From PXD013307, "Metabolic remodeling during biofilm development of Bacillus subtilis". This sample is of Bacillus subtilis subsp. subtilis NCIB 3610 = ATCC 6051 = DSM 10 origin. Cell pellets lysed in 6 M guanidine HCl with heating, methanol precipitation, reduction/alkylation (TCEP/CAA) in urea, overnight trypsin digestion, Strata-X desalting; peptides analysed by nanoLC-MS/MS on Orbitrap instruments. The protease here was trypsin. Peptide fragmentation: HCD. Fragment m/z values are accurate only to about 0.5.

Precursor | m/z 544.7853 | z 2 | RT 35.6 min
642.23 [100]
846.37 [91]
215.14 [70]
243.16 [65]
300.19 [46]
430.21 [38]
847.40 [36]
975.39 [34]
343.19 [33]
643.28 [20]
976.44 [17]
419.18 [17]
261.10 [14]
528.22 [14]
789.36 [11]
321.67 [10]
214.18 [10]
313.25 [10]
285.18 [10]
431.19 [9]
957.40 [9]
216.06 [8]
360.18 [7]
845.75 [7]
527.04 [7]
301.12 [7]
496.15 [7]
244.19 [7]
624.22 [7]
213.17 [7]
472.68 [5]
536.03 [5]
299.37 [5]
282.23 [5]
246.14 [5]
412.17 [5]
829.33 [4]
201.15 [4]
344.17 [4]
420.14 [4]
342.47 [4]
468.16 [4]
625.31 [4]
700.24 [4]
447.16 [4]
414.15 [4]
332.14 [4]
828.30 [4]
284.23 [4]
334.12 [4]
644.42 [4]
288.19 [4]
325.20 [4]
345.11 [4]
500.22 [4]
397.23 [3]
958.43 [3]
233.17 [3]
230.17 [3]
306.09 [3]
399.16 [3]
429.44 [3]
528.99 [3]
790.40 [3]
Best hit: IEGFPDSPVK, very strong
Elemental formula: C50H77N11O16; Calculated monoisotopic mass: 1087.5550 Da; Precursor mass error: +1.0 ppm; Matched intensity: 77%; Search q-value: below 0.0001; Measured neutral mass: 1087.556 Da; Order not shown by the fragments: P5-D6, V9-K10
Peak identities: a2+ (215.14), b2+ (243.16), y2+ (246.14), b3-H2O+ (282.23), b3+ (300.19), y6++ (321.67), y3-H2O+ (325.20), y3+ (343.19), y4-H2O+ (412.17), a4+ (419.18), y4+ (430.21), y4+ M+1 (431.19), b4+ (447.16), y5-NH3+ (528.22), y6-H2O+ (624.22), y6+ (642.23), y6+ M+1 (643.28), y7+ (789.36), y7+ M+1 (790.40), y8-H2O+ (828.30), y8-NH3+ (829.33), y8+ (846.37), y8+ M+1 (847.40), y9-H2O+ (957.40), y9+ (975.39), y9+ M+1 (976.44)